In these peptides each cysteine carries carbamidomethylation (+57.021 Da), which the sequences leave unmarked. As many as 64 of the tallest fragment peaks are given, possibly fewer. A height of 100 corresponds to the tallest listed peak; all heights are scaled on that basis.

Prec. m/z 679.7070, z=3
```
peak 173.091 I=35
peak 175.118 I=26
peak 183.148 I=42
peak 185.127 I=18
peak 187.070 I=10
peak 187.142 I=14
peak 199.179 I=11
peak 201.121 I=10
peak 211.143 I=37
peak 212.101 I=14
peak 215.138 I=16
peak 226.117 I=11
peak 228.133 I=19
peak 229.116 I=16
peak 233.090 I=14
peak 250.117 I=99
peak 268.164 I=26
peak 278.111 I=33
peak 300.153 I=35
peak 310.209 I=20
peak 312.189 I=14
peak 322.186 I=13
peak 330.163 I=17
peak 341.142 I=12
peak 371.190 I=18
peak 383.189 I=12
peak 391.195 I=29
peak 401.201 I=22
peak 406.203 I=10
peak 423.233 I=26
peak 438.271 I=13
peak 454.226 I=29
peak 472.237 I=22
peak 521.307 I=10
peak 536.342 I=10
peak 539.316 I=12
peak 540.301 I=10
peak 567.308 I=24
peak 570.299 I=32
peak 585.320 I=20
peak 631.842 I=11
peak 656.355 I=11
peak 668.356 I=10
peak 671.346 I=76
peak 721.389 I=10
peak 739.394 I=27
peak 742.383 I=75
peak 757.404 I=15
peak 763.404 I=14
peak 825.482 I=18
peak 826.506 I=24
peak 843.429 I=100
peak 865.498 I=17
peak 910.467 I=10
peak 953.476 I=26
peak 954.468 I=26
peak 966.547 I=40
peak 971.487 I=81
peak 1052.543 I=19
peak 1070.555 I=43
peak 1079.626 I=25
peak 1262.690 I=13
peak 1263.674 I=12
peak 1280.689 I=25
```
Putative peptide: ATLDALATPIVQTATFTFR
Probability: 99%
Other candidates: none found
Modifications: none
Formula: C93H149N23O28
Precursor error: +2.4 ppm
Intensity explained: 74%
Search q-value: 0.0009
Observed mass: 2036.099 Da
Stretches of unproven order: A1-T2, L3-D4, P9-I10
Annotation:
173.091 b2
175.118 y1
183.148 internal PI-CO
185.127 internal AL
187.070 internal DA
187.142 internal TL-CO
201.121 internal LD-CO
211.143 internal PI
215.138 internal TL
228.133 internal VQ
229.116 internal LD
268.164 b3-H2O
300.153 internal LDA
310.209 internal PIV
312.189 internal TPI
322.186 y2
330.163 internal TLD
371.190 internal DALA
383.189 b4-H2O
401.201 b4
406.203 y3-NH3
423.233 y3
438.271 internal PIVQ
454.226 b5-H2O
472.237 b5
539.316 internal PIVQT
567.308 b6-H2O
570.299 y4
585.320 b6
631.842 y11-H2O++
656.355 b7
671.346 y5
739.394 b8-H2O
742.383 y6
757.404 b8
843.429 y7
953.476 y8-H2O
954.468 y8-NH3
971.487 y8
1052.543 y9-H2O
1070.555 y9
1262.690 y11-H2O
1263.674 y11-NH3
1280.689 y11

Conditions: Protein digestion was performed with trypsin. What were the spectra measured on? Q Exactive.